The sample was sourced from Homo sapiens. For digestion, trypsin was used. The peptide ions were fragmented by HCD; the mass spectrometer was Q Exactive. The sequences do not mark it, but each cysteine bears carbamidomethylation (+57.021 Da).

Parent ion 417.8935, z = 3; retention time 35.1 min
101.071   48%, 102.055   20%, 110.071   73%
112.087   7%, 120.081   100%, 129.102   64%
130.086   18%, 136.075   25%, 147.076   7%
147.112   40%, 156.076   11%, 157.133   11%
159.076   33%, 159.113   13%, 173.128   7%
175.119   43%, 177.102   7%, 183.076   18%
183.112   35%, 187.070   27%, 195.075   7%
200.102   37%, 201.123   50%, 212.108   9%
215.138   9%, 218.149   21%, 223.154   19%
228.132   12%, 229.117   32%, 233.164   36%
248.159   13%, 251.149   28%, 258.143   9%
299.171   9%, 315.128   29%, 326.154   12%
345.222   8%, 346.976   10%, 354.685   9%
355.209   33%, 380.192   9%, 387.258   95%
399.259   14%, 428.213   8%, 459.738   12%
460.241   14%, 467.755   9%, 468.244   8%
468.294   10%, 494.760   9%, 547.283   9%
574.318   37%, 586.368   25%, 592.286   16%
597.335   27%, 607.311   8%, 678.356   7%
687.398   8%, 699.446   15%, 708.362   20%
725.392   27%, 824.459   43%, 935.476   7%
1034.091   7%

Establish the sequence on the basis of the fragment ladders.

From precursor m/z 417.8935 and charge 3+, the neutral mass comes to 1250.659 Da.

y ions read from the C-terminal end; the starting point is water plus a proton (19.018):
y1 147.112: +128.094 = K
y2 218.149: +71.037 = A
y3 355.209: +137.060 = H
y4 468.294: +113.085 = L/I
y5 597.335: +129.041 = E
y6 725.392: +128.057 = Q
y7 824.459: +99.067 = V
The last y ion falls 427.21 short of MH+, which corresponds to a stretch that the mass alone does not identify

Reading the b ions from the N-terminus, with a proton (1.007) as the start:
b2 229.117: +228.110 = a gap consistent with D + L/I, or E + V, or M + P
b4 428.213: +199.096 = a gap consistent with A + Q

These steps get as far as [228.110][199.096]VQELHAK, leaving the gaps open. L = Leu or Ile.

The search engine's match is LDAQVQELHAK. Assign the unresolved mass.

228.110 Da is LD, whose residues add up to 228.111.
199.096 Da is AQ, whose residues add up to 199.096.
Peptide mass: 1250.662 Da (calculated).

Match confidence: 99%
Matched peaks: imm Q = 101.071, imm E = 102.055, imm H = 110.071, y1-H2O = 129.102, y1-NH3 = 130.086, y1 = 147.112, a2 = 201.123, y2 = 218.149, b2 = 229.117, y5²⁺ = 299.171, internal DAQ = 315.128, y6-NH3²⁺ = 354.685, y3 = 355.209, internal ELH = 380.192, b4 = 428.213, y8-H2O²⁺ = 467.755, y8-NH3²⁺ = 468.244, y4 = 468.294, y5 = 597.335, y6-NH3 = 708.362, y6 = 725.392, y7 = 824.459